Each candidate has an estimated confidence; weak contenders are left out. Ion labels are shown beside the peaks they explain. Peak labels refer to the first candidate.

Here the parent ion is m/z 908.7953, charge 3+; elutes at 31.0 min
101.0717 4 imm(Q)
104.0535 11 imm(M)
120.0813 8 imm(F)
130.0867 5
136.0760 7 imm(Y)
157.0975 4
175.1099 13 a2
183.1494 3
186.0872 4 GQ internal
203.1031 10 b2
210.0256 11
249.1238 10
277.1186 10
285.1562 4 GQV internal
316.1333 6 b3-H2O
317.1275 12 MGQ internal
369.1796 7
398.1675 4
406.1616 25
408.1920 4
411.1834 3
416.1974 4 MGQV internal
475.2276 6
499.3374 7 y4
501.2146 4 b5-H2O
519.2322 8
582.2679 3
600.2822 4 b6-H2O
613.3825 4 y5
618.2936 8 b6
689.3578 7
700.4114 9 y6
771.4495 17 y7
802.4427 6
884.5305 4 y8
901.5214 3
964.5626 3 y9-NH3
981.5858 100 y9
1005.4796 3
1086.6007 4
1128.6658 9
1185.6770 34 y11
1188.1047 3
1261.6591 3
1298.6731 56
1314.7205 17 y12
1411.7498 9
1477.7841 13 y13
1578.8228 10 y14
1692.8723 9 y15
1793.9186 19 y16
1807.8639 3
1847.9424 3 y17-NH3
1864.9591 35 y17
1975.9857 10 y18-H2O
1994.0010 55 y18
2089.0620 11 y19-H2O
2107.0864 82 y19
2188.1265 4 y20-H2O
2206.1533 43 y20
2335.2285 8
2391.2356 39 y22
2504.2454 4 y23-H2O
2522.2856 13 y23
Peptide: TTMGQVIEATNTYEGFPIASNPVKR
Confidence: 99%
Other candidates: -
Mods: none | Molecular formula: C119H190N32O39S | Calculated monoisotopic mass: 2723.3589 Da | Organism: Acanthamoeba castellanii | Precursor neutral mass: 2723.364 Da

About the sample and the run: Taxonomy: Acanthamoeba castellanii str. Neff. Conditions of this sample: strain: Neff; material: purified mature cyst walls. Proteins were digested with trypsin.